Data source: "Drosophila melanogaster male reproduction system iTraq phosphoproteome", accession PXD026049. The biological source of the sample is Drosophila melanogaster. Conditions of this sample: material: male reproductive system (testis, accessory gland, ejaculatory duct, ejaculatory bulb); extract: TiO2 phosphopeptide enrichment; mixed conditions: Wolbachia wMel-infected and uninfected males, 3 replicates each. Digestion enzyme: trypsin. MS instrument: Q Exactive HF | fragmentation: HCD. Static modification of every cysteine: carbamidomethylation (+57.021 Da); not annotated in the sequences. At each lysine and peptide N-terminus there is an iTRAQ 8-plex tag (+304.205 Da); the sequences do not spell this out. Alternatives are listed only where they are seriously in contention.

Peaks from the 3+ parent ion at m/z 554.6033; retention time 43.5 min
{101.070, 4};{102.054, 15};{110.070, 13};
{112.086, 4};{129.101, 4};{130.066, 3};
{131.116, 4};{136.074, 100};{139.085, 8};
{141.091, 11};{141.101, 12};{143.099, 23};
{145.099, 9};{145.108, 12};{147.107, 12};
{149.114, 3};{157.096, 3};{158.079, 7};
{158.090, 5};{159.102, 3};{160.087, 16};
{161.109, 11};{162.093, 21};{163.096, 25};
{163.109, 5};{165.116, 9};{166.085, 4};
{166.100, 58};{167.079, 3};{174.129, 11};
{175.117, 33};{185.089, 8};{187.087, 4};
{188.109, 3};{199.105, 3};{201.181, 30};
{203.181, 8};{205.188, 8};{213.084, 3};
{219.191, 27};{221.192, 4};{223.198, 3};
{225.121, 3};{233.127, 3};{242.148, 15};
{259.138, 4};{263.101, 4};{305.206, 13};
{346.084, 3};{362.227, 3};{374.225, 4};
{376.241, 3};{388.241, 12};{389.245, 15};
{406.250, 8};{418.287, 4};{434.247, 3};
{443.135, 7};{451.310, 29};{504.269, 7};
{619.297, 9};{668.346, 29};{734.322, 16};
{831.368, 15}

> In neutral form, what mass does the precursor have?
1660.788 Da = 3 × (m/z − 1.00728).

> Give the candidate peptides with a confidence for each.
- TFDYPDDDITR [very strong, 99%]

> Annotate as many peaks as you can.
- 112.086: Imm-R-NH3
- 136.074: Imm-Y
- 158.090: y1-NH3
- 175.117: y1
- 259.138: y2-NH3
- 346.084: internal-DDD
- 389.245: y3
- 406.250: b1
- 443.135: internal-PDDD
- 504.269: y4
- 619.297: y5
- 668.346: b3
- 734.322: y6
- 831.368: y7

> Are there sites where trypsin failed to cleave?
None were missed.

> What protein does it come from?
Odorant-binding protein 44a, isoform A (Obp44a, Q7K084), residues 52 to 62.

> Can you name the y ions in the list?
y1, y3, y4, y5, y6 and y7.